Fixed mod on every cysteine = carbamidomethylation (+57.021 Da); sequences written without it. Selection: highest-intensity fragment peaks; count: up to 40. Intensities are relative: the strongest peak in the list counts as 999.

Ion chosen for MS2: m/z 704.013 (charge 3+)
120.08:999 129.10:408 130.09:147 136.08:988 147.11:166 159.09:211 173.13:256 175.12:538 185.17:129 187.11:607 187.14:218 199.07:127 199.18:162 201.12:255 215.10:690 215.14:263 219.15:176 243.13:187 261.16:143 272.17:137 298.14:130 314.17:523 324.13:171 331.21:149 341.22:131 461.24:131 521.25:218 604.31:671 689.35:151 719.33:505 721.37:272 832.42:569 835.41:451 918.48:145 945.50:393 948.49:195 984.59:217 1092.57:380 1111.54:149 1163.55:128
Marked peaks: y1 (175.12), y4 (521.25), y6 (721.37), y7 (835.41), y8 (948.49), b2 (243.13), a2 (215.14), imm Y (136.08)
Proposed peptide: LENINGVSDGYLNSLCSVR
Probability: 90%
Mods: only the fixed ones; Molecular formula: C88H144N26O32S; Calculated monoisotopic mass: 2109.0161 Da; Intensity explained: 25%; Backbone bonds with an ion: 6 of 18; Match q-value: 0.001; From protein: Desmoplakin (Dsp, E9Q557)
Another precursor seems to contribute: DVVFLIDGSEGVR, charge 2, m/z 703.37; its peaks: b2 (215.10), b3 (314.17), y3 (331.21), b4 (461.24), y6 (604.31), y7 (719.33), y8 (832.42), y9 (945.50), y10 (1092.57)

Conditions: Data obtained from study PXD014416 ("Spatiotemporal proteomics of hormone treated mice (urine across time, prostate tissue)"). The sample material stems from Mus musculus. The sample: material: prostate; treatment: untreated; time: 8 weeks. Protein digestion was performed with trypsin. The peptide ions were fragmented by HCD; the mass spectrometer was Q Exactive.